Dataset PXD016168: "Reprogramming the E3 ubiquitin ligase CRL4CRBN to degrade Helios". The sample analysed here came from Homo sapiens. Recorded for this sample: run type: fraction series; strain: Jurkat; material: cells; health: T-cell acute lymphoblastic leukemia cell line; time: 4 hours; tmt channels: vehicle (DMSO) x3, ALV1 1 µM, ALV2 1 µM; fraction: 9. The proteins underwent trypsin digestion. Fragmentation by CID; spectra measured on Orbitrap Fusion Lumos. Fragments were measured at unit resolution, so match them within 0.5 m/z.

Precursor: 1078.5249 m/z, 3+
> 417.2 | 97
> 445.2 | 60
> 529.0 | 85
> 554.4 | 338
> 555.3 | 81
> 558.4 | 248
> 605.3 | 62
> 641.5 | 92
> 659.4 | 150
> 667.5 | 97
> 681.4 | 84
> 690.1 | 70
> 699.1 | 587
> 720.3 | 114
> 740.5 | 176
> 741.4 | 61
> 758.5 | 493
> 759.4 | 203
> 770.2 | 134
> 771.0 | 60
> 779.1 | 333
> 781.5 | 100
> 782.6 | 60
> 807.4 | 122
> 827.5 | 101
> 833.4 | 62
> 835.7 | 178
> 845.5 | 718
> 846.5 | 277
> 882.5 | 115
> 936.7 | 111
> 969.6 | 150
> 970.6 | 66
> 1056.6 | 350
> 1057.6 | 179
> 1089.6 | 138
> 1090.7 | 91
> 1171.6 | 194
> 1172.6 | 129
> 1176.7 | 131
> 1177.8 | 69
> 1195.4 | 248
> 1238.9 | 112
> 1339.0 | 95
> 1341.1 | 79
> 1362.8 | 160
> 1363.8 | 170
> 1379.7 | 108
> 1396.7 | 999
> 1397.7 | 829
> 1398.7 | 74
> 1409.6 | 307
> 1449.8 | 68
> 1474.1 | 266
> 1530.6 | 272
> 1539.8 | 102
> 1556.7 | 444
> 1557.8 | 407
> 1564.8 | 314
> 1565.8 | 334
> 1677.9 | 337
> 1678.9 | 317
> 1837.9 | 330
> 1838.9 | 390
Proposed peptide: (tmt)-NTITVSPFSGESDIC(cam)PQDSSTNIHELR (confidence 0.99)
Modifications: a TMT 6/10/11-plex tag on the N-terminus and carbamidomethylation on C15 | Calculated mass: 3232.5509 Da | Matched intensity: 93% | Cleavages seen: 22 of 26 | Taxon: Homo sapiens | Residues whose order the peaks leave open: N1-T2, P7-F8, G10-E11, P16-Q17
Explained peaks:
> 417.2 | 97 "y_3"
> 445.2 | 60 "b_2"
> 529.0 | 85 "y_9^2"
> 554.4 | 338 "y_4"
> 555.3 | 81 "y_4 iso1"
> 558.4 | 248 "b_3"
> 605.3 | 62 "unassigned"
> 641.5 | 92 "b_4-H2O or y_11-H2O^2"
> 659.4 | 150 "b_4"
> 667.5 | 97 "y_5"
> 681.4 | 84 "unassigned"
> 690.1 | 70 "unassigned"
> 699.1 | 587 "y_12^2"
> 720.3 | 114 "unassigned"
> 740.5 | 176 "b_5-H2O"
> 741.4 | 61 "unassigned"
> 758.5 | 493 "b_5"
> 759.4 | 203 "b_5 iso1"
> 770.2 | 134 "unassigned"
> 771.0 | 60 "unassigned"
> 779.1 | 333 "y_13^2"
> 781.5 | 100 "y_6"
> 782.6 | 60 "y_6 iso1"
> 807.4 | 122 "unassigned"
> 827.5 | 101 "b_6-H2O"
> 833.4 | 62 "unassigned"
> 835.7 | 178 "y_14^2"
> 845.5 | 718 "b_6"
> 846.5 | 277 "b_6 iso1"
> 882.5 | 115 "y_7"
> 936.7 | 111 "y_16^2"
> 969.6 | 150 "y_8"
> 970.6 | 66 "y_8 iso1"
> 1056.6 | 350 "y_9"
> 1057.6 | 179 "y_9 iso1"
> 1089.6 | 138 "b_8"
> 1090.7 | 91 "b_8 iso1"
> 1171.6 | 194 "y_10"
> 1172.6 | 129 "y_10 iso1"
> 1176.7 | 131 "b_9"
> 1177.8 | 69 "b_9 iso1"
> 1195.4 | 248 "y_21^2"
> 1238.9 | 112 "y_22^2"
> 1339.0 | 95 "y_24^2"
> 1341.1 | 79 "b_23^2"
> 1362.8 | 160 "b_11"
> 1363.8 | 170 "b_11 iso1"
> 1379.7 | 108 "y_12-NH3"
> 1396.7 | 999 "y_12"
> 1397.7 | 829 "y_12 iso1"
> 1398.7 | 74 "unassigned"
> 1409.6 | 307 "b_24^2"
> 1449.8 | 68 "b_12"
> 1474.1 | 266 "b_25^2"
> 1530.6 | 272 "b_26^2"
> 1539.8 | 102 "unassigned"
> 1556.7 | 444 "y_13"
> 1557.8 | 407 "y_13 iso1"
> 1564.8 | 314 "b_13"
> 1565.8 | 334 "b_13 iso1"
> 1677.9 | 337 "b_14"
> 1678.9 | 317 "b_14 iso1"
> 1837.9 | 330 "b_15"
> 1838.9 | 390 "b_15 iso1"